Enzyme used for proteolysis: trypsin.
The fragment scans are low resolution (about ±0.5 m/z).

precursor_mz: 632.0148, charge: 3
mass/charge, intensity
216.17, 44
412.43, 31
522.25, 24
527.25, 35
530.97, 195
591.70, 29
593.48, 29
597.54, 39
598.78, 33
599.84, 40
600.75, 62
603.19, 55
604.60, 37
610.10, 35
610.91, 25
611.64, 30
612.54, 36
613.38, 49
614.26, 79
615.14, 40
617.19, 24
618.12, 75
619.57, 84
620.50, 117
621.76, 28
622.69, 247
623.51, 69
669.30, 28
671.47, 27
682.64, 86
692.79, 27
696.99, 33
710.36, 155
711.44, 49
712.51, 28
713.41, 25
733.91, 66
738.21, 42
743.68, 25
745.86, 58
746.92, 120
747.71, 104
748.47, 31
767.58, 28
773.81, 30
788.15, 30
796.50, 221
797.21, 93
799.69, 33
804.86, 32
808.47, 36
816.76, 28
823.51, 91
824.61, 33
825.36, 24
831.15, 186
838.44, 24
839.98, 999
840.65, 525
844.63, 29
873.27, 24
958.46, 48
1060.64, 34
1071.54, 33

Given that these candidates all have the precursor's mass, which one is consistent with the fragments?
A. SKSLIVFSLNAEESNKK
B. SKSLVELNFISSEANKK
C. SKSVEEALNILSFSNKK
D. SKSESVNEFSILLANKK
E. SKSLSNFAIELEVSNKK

Option C. Matched b and y ion counts: 5 for A, 4 for B, 14 for C, 6 for D and 5 for E.

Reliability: 99%
Interpreted peaks: {"y6": 710.36, "y7": 823.51, "y12 2+": 682.64, "y13 2+": 746.92, "y14 2+": 796.50, "y15 2+": 839.98, "b2": 216.17, "b9": 958.46, "b10": 1071.54, "y15-H2O 2+": 831.15, "y6 isotope": 711.44, "y7 isotope": 824.61}